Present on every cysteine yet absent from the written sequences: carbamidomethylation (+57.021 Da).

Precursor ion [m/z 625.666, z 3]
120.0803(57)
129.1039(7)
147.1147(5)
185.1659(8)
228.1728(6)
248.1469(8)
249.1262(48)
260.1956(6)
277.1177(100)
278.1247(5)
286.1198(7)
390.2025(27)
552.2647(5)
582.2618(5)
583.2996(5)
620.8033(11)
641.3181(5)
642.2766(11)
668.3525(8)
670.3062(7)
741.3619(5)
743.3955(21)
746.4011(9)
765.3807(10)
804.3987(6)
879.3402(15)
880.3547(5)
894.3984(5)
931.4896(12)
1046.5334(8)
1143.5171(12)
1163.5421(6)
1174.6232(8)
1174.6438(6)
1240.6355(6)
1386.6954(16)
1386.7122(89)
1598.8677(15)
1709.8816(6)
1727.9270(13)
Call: FEIVPDKDGKYWHIK, 0.99
PTMs: none | Monoisotopic mass: 1873.9727 Da | Intensity explained: 68% | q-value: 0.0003 | Precursor neutral mass: 1873.976 Da
Annotation:
ion	m/z
y1	147.1147
y2	260.1956
y5	746.4011
y8	1046.5334
y9	1174.6438
y11	1386.7122
y12++	743.3955
y13	1598.8677
y14	1727.9270
b2	277.1177
b3	390.2025
y1-H2O	129.1039
y14-H2O	1709.8816
a2	249.1262
immonium F	120.0803

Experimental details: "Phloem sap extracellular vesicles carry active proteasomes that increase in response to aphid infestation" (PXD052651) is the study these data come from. Sampled organism(s): Cucumis melo var. momordica. Sample details: material: phloem sap extracellular vesicles. Proteins were proteolysed with trypsin. Spectra from TripleTOF 5600.